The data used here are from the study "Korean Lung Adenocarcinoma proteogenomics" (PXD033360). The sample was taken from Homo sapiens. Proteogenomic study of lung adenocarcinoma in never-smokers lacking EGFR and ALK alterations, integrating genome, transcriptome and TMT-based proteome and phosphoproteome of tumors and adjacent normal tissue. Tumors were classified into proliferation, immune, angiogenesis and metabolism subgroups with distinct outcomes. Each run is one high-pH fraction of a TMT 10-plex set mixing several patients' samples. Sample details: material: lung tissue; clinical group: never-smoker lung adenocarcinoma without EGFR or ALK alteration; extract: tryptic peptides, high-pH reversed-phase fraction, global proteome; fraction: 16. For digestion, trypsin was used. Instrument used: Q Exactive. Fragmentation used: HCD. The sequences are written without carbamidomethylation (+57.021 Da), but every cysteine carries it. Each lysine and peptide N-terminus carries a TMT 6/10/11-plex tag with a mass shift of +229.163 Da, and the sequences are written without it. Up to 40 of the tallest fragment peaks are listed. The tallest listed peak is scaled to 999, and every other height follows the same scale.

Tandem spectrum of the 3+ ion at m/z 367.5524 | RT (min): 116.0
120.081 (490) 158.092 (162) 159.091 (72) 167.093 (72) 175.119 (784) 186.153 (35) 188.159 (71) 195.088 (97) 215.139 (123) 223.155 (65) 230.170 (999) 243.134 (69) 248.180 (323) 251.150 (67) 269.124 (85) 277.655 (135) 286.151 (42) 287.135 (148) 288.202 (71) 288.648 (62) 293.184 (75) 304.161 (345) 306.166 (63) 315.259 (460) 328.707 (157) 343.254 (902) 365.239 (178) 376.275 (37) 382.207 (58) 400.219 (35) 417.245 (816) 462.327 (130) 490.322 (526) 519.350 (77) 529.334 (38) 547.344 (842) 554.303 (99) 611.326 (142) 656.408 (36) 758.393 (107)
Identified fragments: {"175.119": "y1 +R", "304.161": "y2 +E", "417.245": "y3 +L", "554.303": "y4 +H", "277.655": "y4++", "611.326": "y5 +G", "306.166": "y5++", "758.393": "y6 +F", "343.254": "b1 +L", "490.322": "b2 +F", "547.344": "b3 +G", "158.092": "y1-NH3", "286.151": "y2-H2O", "287.135": "y2-NH3", "400.219": "y3-NH3", "529.334": "b3-H2O", "315.259": "a1", "462.327": "a2", "519.350": "a3", "167.093": "GH-CO internal", "195.088": "GH internal", "215.139": "LE-CO internal", "223.155": "HL-CO internal", "243.134": "LE internal", "251.150": "HL internal", "120.081": "F immonium", "230.170": "whole tag"}
Likeliest peptide: LFGHLER
Match confidence: 99%
Mass error: +1.1 ppm
Share of listed intensity explained: 86%
Cleavages seen: 6 of 6
Protein match: Interferon regulatory factor 8 (IRF8, Q02556)
Location: 270-276
Species: Homo sapiens
Neutral mass: 1099.635 Da
Stretches of unproven order: none